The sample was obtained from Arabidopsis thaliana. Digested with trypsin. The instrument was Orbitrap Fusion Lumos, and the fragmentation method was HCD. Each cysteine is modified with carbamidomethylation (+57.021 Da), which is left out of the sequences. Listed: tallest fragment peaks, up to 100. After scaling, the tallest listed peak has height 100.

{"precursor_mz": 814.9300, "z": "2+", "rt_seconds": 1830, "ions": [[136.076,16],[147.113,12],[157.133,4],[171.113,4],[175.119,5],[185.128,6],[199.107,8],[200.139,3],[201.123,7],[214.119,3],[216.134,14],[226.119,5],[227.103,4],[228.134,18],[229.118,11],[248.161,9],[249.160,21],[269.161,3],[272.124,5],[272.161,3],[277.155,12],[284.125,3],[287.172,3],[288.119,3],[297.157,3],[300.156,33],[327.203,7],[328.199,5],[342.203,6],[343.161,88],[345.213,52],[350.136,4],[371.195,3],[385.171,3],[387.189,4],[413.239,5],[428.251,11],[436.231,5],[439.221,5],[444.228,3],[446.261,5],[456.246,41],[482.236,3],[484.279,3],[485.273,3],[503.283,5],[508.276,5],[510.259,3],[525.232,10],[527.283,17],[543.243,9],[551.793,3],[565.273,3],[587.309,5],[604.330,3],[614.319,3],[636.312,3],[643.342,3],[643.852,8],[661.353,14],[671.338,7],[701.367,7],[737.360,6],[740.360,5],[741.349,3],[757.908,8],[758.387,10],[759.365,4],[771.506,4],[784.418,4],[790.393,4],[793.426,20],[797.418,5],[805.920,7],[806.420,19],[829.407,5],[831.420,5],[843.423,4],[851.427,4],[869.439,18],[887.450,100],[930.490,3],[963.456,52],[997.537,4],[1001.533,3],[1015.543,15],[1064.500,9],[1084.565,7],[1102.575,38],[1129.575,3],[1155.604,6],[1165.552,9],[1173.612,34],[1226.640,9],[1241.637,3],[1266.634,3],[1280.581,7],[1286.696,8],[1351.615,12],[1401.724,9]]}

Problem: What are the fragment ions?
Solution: 147.11 y1; 157.13 int. LA-CO; 171.11 int. TP-CO; 185.13 int. LA; 199.11 int. TP; 200.14 a2; 201.12 int. LD-CO; 216.13 int. SK; 227.10 int. PE; 228.13 b2; 229.12 int. LD; 248.16 y2; 269.16 int. ASK-H2O; 272.16 int. LAS; 284.13 int. PEG; 287.17 int. ASK; 288.12 int. EGT; 300.16 int. DLA; 327.20 y3-H2O; 342.20 int. LDL; 343.16 b3; 345.21 y3; 385.17 int. PEGT; 387.19 y8-NH3²⁺; 413.24 int. LDLA; 428.25 y4-H2O; 444.23 y9²⁺; 446.26 y4; 456.25 b4; 485.27 y5-H2O; 503.28 y5; 508.28 y10²⁺; 527.28 b5; 543.24 int. PEGTGT; 551.79 y11²⁺; 587.31 y12²⁺; 604.33 y6; 614.32 b6; 643.34 y7-H2O; 643.85 y13²⁺; 661.35 y7; 701.37 y14²⁺; 757.91 y15²⁺; 790.39 y8; 805.92 prec-H2O²⁺; 806.42 prec-NH3²⁺; 869.44 y9-H2O; 887.45 y9; 997.54 y10-H2O; 1015.54 y10; 1084.57 y11-H2O; 1102.58 y11; 1155.60 y12-H2O; 1173.61 y12; 1266.63 b13-H2O; 1286.70 y13; 1401.72 y14

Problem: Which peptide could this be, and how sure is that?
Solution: [+43.0058]-ALDLASKPEGTGTPTK - highly likely, 90%

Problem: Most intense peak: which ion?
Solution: Ion: y9. m/z: 887.450. Corresponds to the last 9 residues (PEGTGTPTK), charge 1+.